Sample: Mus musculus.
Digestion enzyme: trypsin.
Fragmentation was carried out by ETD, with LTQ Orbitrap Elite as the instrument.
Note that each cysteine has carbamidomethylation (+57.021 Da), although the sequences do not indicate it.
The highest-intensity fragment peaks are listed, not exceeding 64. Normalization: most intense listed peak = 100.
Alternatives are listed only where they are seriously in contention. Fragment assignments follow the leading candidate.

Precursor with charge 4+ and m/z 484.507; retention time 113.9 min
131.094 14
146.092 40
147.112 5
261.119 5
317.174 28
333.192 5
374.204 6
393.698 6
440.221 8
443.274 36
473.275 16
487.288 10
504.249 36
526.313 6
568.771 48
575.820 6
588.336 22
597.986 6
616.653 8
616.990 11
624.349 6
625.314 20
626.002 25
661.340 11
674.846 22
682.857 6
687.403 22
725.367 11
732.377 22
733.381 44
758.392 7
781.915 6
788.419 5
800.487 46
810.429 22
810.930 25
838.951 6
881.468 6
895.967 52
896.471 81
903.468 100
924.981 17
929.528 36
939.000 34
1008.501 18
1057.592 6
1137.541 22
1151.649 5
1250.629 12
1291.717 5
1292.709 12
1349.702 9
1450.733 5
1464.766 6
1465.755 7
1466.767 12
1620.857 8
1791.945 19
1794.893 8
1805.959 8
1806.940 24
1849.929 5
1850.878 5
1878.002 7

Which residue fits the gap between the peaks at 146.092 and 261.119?
Gap of 115.027 observed, consistent with residue mass 115.027 for aspartate (D).

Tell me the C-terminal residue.
Lysine, written K.

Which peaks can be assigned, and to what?
147.112: y1, 333.192: y2, 661.340: y5, 758.392: y6, 1465.755: y12, 1806.940: y15, 131.094: z1, 317.174: z2, 473.275: z3, 440.221: z7++, 504.249: z8++, 568.771: z9++, 625.314: z10++, 674.846: z11++, 725.367: z12++, 781.915: z13++, 895.967: z15++, 616.653: z16+++, 146.092: c2, 261.119: c3, 374.204: c4, 487.288: c5, 588.336: c6, 687.403: c7, 800.487: c8, 929.528: c9, 1057.592: c10, 732.377: c14++, 810.429: c15++, 903.468: c16++, 1008.501: z8+H, 1137.541: z9+H, 1250.629: z10+H, 1349.702: z11+H, 1791.945: z15+H, 616.990: z16+++ iso1, 810.930: c15++ iso1, 896.471: z15++ iso1, 1466.767: y12 iso1

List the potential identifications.
* AGDIITVLEQHPDGRWK - very strong

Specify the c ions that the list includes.
c2, c3, c4, c5, c6, c7, c8, c9, c10, c14, c15 and c16.

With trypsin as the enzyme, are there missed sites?
1, after R15.

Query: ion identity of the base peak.
m/z 903.468 corresponds to c16++, i.e. the first 16 residues (AGDIITVLEQHPDGRW), charge 2+.